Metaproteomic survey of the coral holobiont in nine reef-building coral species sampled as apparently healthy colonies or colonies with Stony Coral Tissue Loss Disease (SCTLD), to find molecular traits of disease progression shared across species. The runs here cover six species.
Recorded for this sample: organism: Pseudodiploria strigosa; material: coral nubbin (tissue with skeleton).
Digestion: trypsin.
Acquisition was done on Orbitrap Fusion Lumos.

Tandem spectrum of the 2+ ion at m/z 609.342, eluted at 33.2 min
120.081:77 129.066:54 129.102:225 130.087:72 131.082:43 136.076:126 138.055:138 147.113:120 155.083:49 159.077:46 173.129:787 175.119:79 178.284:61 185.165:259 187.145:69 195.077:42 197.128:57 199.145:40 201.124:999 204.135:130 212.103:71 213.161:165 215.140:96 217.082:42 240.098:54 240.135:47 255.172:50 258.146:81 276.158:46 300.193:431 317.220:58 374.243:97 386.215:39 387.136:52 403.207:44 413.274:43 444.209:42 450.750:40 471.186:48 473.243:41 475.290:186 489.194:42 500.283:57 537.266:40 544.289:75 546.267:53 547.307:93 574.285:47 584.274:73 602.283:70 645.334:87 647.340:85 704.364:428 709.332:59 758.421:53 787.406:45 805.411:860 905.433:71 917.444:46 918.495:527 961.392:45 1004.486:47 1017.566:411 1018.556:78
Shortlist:
* TVVITGGESGLGK | 99%
Modified residues: none
Neutral mass: 1216.669 Da
Stretches of unproven order: T1-V2, G7-S9
Annotated peaks: 147.113 [y1], 204.135 [y2], 317.220 [y3], 374.243 [y4], 647.340 [y7], 704.364 [y8], 805.411 [y9], 403.207 [y9 2+], 918.495 [y10], 1017.566 [y11], 201.124 [b2], 300.193 [b3], 413.274 [b4], 129.102 [y1-H2O], 130.087 [y1-NH3], 787.406 [y9-H2O], 450.750 [y10-H2O 2+], 500.283 [y11-H2O 2+], 173.129 [a2], 131.082 [internal TG-CO], 159.077 [internal TG], 185.165 [internal VI-CO], 187.145 [internal IT-CO], 197.128 [internal IT-H2O], 199.145 [internal VV], 213.161 [internal VI], 215.140 [internal IT], 217.082 [internal ES], 240.135 [internal SGL-H2O], 258.146 [internal SGL]